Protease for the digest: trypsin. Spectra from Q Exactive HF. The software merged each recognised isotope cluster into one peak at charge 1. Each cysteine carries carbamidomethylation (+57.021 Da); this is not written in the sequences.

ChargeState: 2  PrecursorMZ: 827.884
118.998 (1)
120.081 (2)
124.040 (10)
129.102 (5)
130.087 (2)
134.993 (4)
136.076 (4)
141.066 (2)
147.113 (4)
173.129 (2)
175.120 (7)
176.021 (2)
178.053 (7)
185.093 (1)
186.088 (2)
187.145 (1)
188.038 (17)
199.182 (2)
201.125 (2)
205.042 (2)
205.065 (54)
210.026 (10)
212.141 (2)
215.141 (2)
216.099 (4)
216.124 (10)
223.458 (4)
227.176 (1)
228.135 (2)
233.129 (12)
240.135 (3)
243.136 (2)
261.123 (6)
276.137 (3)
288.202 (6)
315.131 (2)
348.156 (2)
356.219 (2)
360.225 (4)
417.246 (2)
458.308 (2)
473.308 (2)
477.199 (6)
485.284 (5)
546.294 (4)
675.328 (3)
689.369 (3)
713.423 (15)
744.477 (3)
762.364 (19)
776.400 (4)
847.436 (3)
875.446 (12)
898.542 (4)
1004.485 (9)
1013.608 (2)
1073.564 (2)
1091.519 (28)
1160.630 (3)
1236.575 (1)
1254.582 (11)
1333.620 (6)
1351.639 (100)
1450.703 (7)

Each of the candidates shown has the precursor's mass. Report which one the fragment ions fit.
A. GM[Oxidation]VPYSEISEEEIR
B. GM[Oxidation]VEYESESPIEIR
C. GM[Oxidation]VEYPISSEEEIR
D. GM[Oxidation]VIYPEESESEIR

It's A: GM[Oxidation]VPYSEISEEEIR.

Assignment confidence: 0.99
Ion assignments: 136.076 [Y immonium], 141.066 [b2-CH4SO], 173.129 [internal IS-CO], 175.120 [y1], 201.125 [internal IS], 205.065 [b2], 233.129 [internal PY-CO], 240.135 [b3-CH4SO], 261.123 [internal PY], 276.137 [a3], 288.202 [y2], 348.156 [internal PYS], 417.246 [y3], 477.199 [internal PYSE], 546.294 [y4], 675.328 [y5], 762.364 [y6], 875.446 [y7], 1004.485 [y8], 1091.519 [y9], 1236.575 [y10-H2O], 1254.582 [y10], 1333.620 [y11-H2O], 1351.639 [y11], 1450.703 [y12]